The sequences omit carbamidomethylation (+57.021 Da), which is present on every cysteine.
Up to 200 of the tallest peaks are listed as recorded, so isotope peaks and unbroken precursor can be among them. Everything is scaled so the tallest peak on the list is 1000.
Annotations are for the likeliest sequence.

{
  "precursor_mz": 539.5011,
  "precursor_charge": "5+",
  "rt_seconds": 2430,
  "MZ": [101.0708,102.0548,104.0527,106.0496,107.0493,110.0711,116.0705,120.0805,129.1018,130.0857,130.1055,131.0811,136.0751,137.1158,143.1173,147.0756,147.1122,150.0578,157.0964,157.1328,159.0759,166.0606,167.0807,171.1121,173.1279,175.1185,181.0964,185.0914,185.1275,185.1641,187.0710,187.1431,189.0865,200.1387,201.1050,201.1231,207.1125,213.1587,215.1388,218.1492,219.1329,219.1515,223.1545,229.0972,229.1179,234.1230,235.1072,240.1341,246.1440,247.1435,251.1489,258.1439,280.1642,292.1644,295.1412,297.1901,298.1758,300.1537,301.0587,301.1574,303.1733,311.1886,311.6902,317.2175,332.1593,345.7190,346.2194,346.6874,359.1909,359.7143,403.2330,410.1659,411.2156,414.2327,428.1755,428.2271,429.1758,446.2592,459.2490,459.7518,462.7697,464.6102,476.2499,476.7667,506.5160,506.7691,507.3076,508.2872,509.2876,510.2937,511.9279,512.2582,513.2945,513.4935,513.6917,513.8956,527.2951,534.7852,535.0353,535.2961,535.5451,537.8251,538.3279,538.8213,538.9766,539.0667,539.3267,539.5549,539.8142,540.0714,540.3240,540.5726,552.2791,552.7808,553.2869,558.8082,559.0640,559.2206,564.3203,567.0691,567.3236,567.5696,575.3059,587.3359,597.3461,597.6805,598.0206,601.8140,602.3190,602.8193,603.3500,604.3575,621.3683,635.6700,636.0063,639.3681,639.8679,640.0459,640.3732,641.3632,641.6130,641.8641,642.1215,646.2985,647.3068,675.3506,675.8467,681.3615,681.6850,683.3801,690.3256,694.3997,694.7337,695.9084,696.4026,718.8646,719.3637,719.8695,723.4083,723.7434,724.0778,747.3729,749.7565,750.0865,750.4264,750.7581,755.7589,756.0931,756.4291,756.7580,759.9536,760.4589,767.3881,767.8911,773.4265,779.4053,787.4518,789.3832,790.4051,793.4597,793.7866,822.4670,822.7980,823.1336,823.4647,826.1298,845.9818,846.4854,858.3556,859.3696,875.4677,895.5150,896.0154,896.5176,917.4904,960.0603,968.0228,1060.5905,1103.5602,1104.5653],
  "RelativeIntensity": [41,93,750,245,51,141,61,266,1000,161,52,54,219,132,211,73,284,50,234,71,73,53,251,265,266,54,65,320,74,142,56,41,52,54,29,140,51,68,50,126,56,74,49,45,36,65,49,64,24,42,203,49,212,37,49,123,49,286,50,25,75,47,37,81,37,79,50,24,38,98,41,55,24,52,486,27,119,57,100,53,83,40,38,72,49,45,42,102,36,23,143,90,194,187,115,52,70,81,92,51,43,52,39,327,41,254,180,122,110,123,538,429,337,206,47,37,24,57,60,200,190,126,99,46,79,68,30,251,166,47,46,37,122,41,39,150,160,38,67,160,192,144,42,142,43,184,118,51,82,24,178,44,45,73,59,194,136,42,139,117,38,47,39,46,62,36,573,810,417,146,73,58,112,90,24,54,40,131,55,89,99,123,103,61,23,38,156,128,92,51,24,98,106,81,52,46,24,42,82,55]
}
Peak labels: 147.1122 (y1 +K) | 218.1492 (y2 +A) | 639.3681 (y12²⁺) | 695.9084 (y13²⁺ +I) | 759.9536 (y14²⁺ +K) | 845.9818 (y16²⁺ +GD) | 564.3203 (y16³⁺) | 895.5150 (y17²⁺ +V) | 597.3461 (y17³⁺) | 640.0459 (y18³⁺ +K) | 694.3997 (y19³⁺ +Y) | 723.4083 (y20³⁺ +S) | 755.7589 (y21³⁺ +P) | 793.4597 (y22³⁺ +L) | 822.4670 (y23³⁺ +S) | 513.2945 (y24⁵⁺ +P) | 229.0972 (b2 +MP) | 129.1018 (y1-H2O) | 130.0857 (y1-NH3) | 200.1387 (y2-H2O) | 201.1231 (y2-NH3) | 201.1050 (a2) | 280.1642 (internal PSL-H2O) | 298.1758 (internal PSL) | 414.2327 (internal GDKI) | 476.2499 (internal PSYK) | 101.0708 (immonium Q) | 104.0527 (immonium M) | 136.0751 (immonium Y) | 130.1055 (y1-H2O 13C) | 513.4935 (y24⁵⁺ 13C) | 513.6917 (y24⁵⁺ 13C2) | 513.8956 (y24⁵⁺ 13C3) | 597.6805 (y17³⁺ 13C) | 598.0206 (y17³⁺ 13C2) | 639.8679 (y12²⁺ 13C) | 640.3732 (y12²⁺ 13C2) | 694.7337 (y19³⁺ 13C) | 723.7434 (y20³⁺ 13C) | 724.0778 (y20³⁺ 13C2) | 756.0931 (y21³⁺ 13C) | 756.4291 (y21³⁺ 13C2) | 756.7580 (y21³⁺ 13C3) | 760.4589 (y14²⁺ 13C) | 822.7980 (y23³⁺ 13C) | 823.1336 (y23³⁺ 13C2) | 823.4647 (y23³⁺ 13C3) | 846.4854 (y16²⁺ 13C) | 896.0154 (y17²⁺ 13C) | 896.5176 (y17²⁺ 13C2)
Assignment: MPSLPSYKVGDKIATRKAYGQALAK [fairly confident]
PTMs: none
Elemental formula: C121H201N33O34S
Bonds covered: 14 of 24
From protein: Transketolase (TKT, P29401)
Location: 303-327
Species: Homo sapiens
Order taken from the database: G10-D11, A14-L23

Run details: Sample: Homo sapiens. Recorded for this sample: material: cell lysate; method: SILAC, Q Exactive; silac pair: MCF-10A vs MCF-7. Cleaved with trypsin. The fragments were produced by HCD.